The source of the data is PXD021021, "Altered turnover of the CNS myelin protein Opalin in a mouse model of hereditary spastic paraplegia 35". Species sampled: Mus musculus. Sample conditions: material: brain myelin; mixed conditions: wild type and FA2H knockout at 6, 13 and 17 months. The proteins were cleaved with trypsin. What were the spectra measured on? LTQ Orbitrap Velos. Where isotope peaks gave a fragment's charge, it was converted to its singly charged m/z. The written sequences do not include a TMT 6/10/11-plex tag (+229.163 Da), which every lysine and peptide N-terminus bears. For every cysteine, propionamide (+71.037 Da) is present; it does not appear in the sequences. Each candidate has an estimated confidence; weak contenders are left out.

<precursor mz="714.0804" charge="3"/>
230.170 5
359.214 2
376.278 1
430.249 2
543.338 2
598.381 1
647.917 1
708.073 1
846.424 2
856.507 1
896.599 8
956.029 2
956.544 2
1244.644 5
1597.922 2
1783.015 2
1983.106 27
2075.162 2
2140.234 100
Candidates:
#1 EAICEVALDYKK (secure)
Theoretical neutral mass: 2139.2218 Da
Precursor error: -1.1 ppm
Matched intensity: 79%
Source protein: Spectrin beta chain, non-erythrocytic 1 (Sptbn1, Q62261)
Protein positions: 2258-2269
Species: Mus musculus
Peak annotations: y1 = 376.278 | y3 = 896.599 | y6++ = 598.381 | y7++ = 647.917 | y9 = 1597.922 | b1 = 359.214 | b2 = 430.249 | b3 = 543.338 | b5 = 846.424 | b9 = 1244.644 | precursor-H2O+++ = 708.073 | precursor = 2140.234 | intact tag = 230.170